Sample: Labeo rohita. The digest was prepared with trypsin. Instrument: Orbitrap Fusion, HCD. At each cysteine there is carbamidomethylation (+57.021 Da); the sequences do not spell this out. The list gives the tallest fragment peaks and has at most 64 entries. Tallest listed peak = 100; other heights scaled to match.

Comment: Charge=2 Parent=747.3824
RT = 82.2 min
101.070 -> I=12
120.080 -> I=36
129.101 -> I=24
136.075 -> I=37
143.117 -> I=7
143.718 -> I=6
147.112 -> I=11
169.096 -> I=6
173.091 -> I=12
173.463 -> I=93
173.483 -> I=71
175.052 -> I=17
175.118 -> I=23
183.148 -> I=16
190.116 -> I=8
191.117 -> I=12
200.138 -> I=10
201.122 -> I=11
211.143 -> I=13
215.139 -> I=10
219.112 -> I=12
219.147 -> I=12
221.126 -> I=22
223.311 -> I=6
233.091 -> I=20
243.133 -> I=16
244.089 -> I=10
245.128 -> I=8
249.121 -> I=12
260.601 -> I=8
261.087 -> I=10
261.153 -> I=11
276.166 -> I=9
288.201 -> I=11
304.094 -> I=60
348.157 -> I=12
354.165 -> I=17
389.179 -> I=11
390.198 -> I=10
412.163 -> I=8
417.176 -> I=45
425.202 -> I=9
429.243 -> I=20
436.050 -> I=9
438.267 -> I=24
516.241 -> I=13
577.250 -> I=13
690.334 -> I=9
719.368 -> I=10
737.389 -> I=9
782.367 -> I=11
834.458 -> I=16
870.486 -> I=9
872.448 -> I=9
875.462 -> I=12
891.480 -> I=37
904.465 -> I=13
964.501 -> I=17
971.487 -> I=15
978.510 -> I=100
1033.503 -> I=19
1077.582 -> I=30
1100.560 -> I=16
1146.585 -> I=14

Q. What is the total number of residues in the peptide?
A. 14 residues in total.

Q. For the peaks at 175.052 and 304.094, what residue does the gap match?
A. Observed difference: 129.042. Matching residue: glutamate (E). Residue mass: 129.043.

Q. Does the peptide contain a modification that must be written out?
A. Yes: carbamylation on the N-terminus.

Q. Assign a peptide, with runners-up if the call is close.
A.
- (+43.01)-MELVSGGTTSTVLR 90%

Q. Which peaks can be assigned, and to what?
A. 175.052 b1 | 175.118 y1 | 288.201 y2 | 304.094 b2 | 389.179 a3 | 417.176 b3 | 516.241 b4 | 834.458 y8 | 891.480 y9 | 978.510 y10 | 1077.582 y11

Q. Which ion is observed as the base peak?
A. m/z 978.510 is assigned as y10, that is, the last 10 residues (SGGTTSTVLR), charge 1+.

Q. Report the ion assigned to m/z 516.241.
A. The peak at m/z 516.241 belongs to b4, i.e. the first 4 residues (MELV), charge 1+.

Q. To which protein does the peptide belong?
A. Collagen alpha-1(XII) chain (ROHU_016329, A0A498NK49), residues 3261 to 3274 (other genes whose proteins hold it: 1).

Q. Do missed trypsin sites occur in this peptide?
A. Missed cleavages: none.